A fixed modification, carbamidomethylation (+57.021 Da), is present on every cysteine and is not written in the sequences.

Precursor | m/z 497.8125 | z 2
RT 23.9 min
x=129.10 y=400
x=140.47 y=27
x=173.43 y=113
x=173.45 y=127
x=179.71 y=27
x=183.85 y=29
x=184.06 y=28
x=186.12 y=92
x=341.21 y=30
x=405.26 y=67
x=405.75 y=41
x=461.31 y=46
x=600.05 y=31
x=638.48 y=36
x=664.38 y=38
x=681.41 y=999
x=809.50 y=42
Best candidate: GKKPGLAPAR (prob. 60%) / another sequence or form (prob. 40%)
Ion assignments: b2 (186.12), y7²⁺ (341.21), y8²⁺ (405.26), y7-NH3 (664.38), y7 (681.41), y8 (809.50)

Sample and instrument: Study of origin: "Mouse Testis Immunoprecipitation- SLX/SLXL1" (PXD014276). The sample material stems from Mus musculus. Conditions of this sample: material: testis lysate; treatment: SLX/SLXL1 antibody immunoprecipitation. Protease: trypsin. These are HCD spectra.